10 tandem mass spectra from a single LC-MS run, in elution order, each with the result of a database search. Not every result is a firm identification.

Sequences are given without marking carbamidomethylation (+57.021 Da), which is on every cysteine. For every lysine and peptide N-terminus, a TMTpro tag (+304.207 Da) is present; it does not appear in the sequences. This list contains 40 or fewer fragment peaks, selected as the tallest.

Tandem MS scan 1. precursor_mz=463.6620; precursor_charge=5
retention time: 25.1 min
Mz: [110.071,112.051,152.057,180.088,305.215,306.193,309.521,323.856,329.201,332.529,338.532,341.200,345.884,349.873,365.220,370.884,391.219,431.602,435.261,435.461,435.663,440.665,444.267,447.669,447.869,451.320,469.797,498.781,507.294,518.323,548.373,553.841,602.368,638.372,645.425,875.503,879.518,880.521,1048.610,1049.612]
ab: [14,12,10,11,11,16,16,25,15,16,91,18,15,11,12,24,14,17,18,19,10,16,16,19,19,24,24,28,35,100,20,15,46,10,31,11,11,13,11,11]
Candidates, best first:
* RERPTS(+79.97)PAPHRPPK: 98%
Mods: phosphorylation on S6
Precursor error: +0.9 ppm
Matched intensity: 42%
Explained peaks:
110.071 immonium H
305.215 whole tag
345.884 y6+++
365.220 b3-NH3++
391.219 internal PHR
451.320 y1
469.797 y5++
507.294 b6-H3PO4++
518.323 y6++
548.373 y2
553.841 y7++
602.368 y8++
645.425 y3

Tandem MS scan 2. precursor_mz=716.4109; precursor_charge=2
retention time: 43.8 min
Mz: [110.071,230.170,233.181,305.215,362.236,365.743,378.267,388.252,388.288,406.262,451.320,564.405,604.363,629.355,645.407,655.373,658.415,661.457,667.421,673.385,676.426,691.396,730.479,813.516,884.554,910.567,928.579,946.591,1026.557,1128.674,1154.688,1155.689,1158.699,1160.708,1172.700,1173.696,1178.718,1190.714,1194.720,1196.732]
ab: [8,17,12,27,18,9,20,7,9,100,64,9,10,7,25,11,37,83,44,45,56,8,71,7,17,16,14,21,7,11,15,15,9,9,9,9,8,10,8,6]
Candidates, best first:
* TPTS(+79.97)PIK: 75%
* TPTS(+79.97)PLK: 25%
Mass alone cannot separate the I and L versions.
Explained peaks for the first candidate:
305.215 whole tag
365.743 y4-H3PO4++
378.267 a1
406.262 b1
451.320 y1
564.405 y2
604.363 b3
661.457 y3
667.421 prec-H3PO4++
673.385 b4-H3PO4
730.479 y4-H3PO4
928.579 y6-H3PO4
1026.557 y6

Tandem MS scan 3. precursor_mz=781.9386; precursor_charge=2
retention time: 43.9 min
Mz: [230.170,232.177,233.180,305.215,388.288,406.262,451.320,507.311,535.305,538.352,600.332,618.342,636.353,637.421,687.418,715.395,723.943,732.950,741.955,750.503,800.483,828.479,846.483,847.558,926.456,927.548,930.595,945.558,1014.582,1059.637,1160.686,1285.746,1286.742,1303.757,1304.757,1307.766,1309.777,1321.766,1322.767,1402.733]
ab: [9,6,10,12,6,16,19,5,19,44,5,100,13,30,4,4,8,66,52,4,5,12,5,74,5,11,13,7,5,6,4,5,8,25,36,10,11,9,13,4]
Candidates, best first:
* TET(+79.97)PIVSK: 99%
Mods: phosphorylation on T3
Precursor error: +0.8 ppm
Matched intensity: 64%
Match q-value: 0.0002
Explained peaks:
305.215 whole tag
406.262 b1
451.320 y1
507.311 a2
535.305 b2
538.352 y2
618.342 b3-H3PO4
637.421 y3
715.395 b4-H3PO4
732.950 prec-H3PO4++
750.503 y4
828.479 b5-H3PO4
847.558 y5
926.456 b5
927.548 b6-H3PO4
930.595 y6-H3PO4
1014.582 b7-H3PO4
1059.637 y7-H3PO4

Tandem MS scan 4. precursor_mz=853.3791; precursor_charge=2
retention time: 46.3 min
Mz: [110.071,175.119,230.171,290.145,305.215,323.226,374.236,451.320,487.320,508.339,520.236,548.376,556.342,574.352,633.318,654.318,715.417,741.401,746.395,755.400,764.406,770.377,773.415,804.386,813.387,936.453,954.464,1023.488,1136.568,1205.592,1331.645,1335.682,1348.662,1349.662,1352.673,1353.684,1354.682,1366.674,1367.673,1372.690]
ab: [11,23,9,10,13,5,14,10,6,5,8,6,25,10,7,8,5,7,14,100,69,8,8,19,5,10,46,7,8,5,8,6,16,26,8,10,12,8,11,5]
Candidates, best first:
* S(+79.97)LS(+79.97)PSHLTEDR: 95%
* S(+79.97)LSPS(+79.97)HLTEDR: 5%
These differ only in where the modification sits.
Mods: phosphorylation on S1 and phosphorylation on S3
Precursor error: -0.6 ppm
Matched intensity: 31%
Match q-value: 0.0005
Explained peaks for the first candidate:
110.071 immonium H
175.119 y1
290.145 y2
305.215 whole tag
487.320 b2-H3PO4
520.236 y4
633.318 y5
654.318 b3-H3PO4
770.377 y6
804.386 prec-H3PO4++
936.453 y8-H2O
954.464 y8
1023.488 y9-H3PO4
1136.568 y10-H3PO4

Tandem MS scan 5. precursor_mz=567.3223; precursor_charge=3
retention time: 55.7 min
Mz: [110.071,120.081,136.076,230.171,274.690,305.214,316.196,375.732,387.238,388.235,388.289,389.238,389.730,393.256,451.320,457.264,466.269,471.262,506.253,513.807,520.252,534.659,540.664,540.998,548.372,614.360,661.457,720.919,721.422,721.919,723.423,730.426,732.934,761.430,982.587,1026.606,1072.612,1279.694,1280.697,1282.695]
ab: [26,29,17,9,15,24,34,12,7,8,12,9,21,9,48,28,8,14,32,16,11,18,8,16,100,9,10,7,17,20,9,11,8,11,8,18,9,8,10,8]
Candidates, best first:
* RTS(+79.97)FYLPK: 80%
* RT(+79.97)SFYLPK: 20%
These differ only in where the modification sits.
Explained peaks for the first candidate:
120.081 immonium F
136.076 immonium Y
274.690 y2++
305.214 whole tag
316.196 b3-H3PO4++
389.730 b4-H3PO4++
451.320 y1
471.262 b5-H3PO4++
520.252 b5++
534.659 prec-H3PO4+++
548.372 y2
661.457 y3

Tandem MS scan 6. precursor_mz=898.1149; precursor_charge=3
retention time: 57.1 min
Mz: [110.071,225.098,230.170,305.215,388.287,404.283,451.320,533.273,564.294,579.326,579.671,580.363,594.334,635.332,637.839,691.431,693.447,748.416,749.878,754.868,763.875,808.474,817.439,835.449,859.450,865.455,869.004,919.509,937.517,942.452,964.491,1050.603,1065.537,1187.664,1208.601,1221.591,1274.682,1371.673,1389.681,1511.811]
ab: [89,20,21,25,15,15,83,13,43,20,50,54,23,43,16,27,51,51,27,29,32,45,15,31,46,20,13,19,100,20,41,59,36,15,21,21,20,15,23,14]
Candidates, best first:
* GSDALSETSS(+79.97)VSHIEDLEK: 70%
* GSDALSETS(+79.97)SVSHIEDLEK: 25%
These differ only in where the modification sits.
Explained peaks for the first candidate:
110.071 immonium H
225.098 internal SH
305.215 whole tag
451.320 y1
564.294 b3
580.363 y2
594.334 y7++
635.332 b4
693.447 y3
748.416 b5
808.474 y4
817.439 b6-H2O
835.449 b6
865.455 prec-H3PO4+++
919.509 y5-H2O
937.517 y5
964.491 b7
1050.603 y6
1065.537 b8
1187.664 y7
1221.591 b10-H3PO4
1274.682 y8

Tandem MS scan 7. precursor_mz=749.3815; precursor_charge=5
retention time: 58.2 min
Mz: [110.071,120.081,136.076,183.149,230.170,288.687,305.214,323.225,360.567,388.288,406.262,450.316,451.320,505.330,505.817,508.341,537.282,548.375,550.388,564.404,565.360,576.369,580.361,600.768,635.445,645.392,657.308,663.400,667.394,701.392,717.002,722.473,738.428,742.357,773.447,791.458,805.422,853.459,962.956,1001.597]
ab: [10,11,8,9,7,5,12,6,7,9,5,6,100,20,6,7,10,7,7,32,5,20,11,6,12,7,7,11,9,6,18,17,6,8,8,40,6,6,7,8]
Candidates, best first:
* TVASQPISTQTLVEGENDEQSSTDQASAIK: 90%
Mods: only the fixed ones
Precursor error: -8.8 ppm
Matched intensity: 60%
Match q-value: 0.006
Explained peaks:
305.214 whole tag
406.262 b1
451.320 y1
505.330 b2
548.375 a3
564.404 y2
576.369 b3
635.445 y3
645.392 b4-H2O
663.400 b4
722.473 y4
773.447 b5-H2O
791.458 b5
1001.597 b7

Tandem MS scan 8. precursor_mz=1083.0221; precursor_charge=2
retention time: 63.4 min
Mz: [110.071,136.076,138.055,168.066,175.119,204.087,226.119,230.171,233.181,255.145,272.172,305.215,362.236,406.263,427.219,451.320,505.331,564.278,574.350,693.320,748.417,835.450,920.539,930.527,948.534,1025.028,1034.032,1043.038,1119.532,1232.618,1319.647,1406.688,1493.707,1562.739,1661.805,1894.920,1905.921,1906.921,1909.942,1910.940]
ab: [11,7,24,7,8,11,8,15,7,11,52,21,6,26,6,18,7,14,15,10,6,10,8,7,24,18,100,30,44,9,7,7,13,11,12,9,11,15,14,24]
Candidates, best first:
* TVS(+79.97)SSSLPSLEEYEPR: 98%
Mods: phosphorylation on S3
Precursor error: +1.6 ppm
Matched intensity: 63%
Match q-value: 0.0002
Explained peaks:
136.076 immonium Y
175.119 y1
255.145 y2-NH3
272.172 y2
305.215 whole tag
406.263 b1
427.219 internal PSLE
505.331 b2
564.278 y4
574.350 b3-H3PO4
693.320 y5
748.417 b5-H3PO4
835.450 b6-H3PO4
948.534 b7-H3PO4
1034.032 prec-H3PO4++
1119.532 y9
1232.618 y10
1319.647 y11
1406.688 y12
1493.707 y13
1562.739 y14-H3PO4
1661.805 y15-H3PO4

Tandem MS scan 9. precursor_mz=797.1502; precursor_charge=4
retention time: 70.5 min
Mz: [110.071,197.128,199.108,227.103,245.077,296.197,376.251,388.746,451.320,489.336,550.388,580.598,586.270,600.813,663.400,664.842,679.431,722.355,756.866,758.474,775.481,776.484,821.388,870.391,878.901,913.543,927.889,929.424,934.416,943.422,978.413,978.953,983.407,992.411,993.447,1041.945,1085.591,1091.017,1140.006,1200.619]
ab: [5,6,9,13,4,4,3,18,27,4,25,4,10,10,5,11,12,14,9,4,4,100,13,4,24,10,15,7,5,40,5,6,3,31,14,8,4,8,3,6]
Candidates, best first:
* ALSSLHGDDQDS(+79.97)EDEVLTIPEVK: 99%
Mods: phosphorylation on S12
Precursor error: +1.4 ppm
Matched intensity: 85%
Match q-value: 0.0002
Explained peaks:
110.071 immonium H
199.108 internal PE-CO
227.103 internal PE
245.077 internal ED
376.251 b1
388.746 y4++
451.320 y1
489.336 b2
550.388 y2
600.813 b9++
663.400 b4
664.842 b10++
679.431 y3
722.355 b11++
756.866 b12-H3PO4++
758.474 b5-H2O
776.484 b5
821.388 b13-H3PO4++
878.901 b14-H3PO4++
913.543 b6
927.889 b14++
943.422 b15-H3PO4++
983.407 b15-H2O++
992.411 b15++
1041.945 b16++
1085.591 b8
1140.006 b18-H2O++
1200.619 b9

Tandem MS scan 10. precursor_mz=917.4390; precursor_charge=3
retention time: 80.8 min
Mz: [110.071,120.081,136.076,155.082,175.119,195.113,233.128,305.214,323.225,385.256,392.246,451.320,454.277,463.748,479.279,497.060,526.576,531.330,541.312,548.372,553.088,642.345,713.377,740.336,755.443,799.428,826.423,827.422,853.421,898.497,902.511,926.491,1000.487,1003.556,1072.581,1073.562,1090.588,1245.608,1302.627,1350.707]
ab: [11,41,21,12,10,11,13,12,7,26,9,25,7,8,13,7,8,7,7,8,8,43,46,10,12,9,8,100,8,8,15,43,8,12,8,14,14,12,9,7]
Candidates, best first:
* SSYANVFGDGPYSTFLTSS(+79.97)PIR: 95%
Mods: phosphorylation on S19
Precursor error: -0.3 ppm
Matched intensity: 80%
Explained peaks:
120.081 immonium F
136.076 immonium Y
155.082 internal GP
175.119 y1
305.214 whole tag
385.256 y3
392.246 b1
454.277 y4-H3PO4
479.279 b2
541.312 y5-H3PO4
642.345 b3
713.377 b4
740.336 y6
755.443 y7-H3PO4
799.428 a5
827.422 b5
853.421 y7
898.497 a6
902.511 y8-H3PO4
926.491 b6
1000.487 y8
1003.556 y9-H3PO4
1073.562 b7
1090.588 y10-H3PO4
1245.608 b9
1302.627 b10
1350.707 y12-H3PO4

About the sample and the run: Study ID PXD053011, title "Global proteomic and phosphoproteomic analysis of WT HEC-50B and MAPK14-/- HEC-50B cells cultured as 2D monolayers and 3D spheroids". The sample under study is from Homo sapiens. CSK lysis, reduction/alkylation, LysC/trypsin digestion, TMTpro 16plex labelling, pooling, high pH reversed-phase fractionation, Fe-NTA phosphopeptide enrichment; nanoLC on Aurora C18, 100 min gradient, Orbitrap Exploris 480 turboTMTpro, HCD. Sample conditions: strain: HEC-50B; material: cells; time: 12 days culture; extract: phosphopeptides (Fe-NTA enrichment); mixed conditions: wild type and MAPK14 knockout, 2D monolayer and 3D spheroid; fraction: 3. Protein cleavage by trypsin. Mass spectrometer: Orbitrap Exploris 480. Fragmentation method: HCD.